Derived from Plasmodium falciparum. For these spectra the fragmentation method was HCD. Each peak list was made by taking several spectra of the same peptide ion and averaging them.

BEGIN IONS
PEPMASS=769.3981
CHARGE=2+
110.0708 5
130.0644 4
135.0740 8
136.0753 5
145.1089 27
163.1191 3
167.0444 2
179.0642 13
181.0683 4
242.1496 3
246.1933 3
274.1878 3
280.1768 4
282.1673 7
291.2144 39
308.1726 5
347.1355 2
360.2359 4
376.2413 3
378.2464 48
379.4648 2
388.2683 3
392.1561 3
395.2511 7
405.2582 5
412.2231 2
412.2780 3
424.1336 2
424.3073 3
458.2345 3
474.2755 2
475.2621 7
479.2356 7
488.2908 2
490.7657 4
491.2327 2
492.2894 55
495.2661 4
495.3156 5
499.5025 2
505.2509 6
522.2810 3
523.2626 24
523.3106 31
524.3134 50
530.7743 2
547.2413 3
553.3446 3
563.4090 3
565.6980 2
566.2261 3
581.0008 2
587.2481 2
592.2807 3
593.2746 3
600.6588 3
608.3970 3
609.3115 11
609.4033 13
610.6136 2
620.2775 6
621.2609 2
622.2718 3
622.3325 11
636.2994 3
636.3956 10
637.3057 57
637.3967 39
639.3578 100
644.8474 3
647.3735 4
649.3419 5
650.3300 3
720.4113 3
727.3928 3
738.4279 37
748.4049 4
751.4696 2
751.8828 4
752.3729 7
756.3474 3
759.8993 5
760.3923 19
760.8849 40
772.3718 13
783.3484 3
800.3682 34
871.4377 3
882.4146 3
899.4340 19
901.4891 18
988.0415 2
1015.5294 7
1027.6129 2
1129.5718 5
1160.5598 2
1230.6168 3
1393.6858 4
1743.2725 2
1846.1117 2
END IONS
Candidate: (+144.10)-YTNNYVFNSK(+144.10)
Certainty: very high
Mods: an iTRAQ 4-plex tag on the N-terminus and an iTRAQ 4-plex tag on K10 | Elemental formula: C65[13C]6H104N16[15N]2O20 | Explained intensity: 64% | Residues the ladder does not order: none
What each peak is: y(1) at 291.2144; y(2) at 378.2464; y(3) at 492.2894; y(4) at 639.3578; y(5) at 738.4279; y(6) at 901.4891; y(7) at 1015.5294; y(8) at 1129.5718; y(9) at 1230.6168; b(1) at 308.1726; b(3) at 523.2626; b(4) at 637.3057; b(5) at 800.3682; b(6) at 899.4340; y(1)-NH3 at 274.1878; y(2)-H2O at 360.2359; y(3)-H2O at 474.2755; y(3)-NH3 at 475.2621; y(4)-NH3 at 622.3325; y(5)-H2O at 720.4113; b(3)-H2O at 505.2509; b(4)-NH3 at 620.2775; b(5)-NH3 at 783.3484; b(6)-NH3 at 882.4146; a(1) at 280.1768; a(3) at 495.2661; a(4) at 609.3115; a(5) at 772.3718; a(6) at 871.4377; parent-H2O++ at 760.3923; parent-NH3++ at 760.8849; internal-NNY at 392.1561; Y immonium at 136.0753; intact tag at 145.1089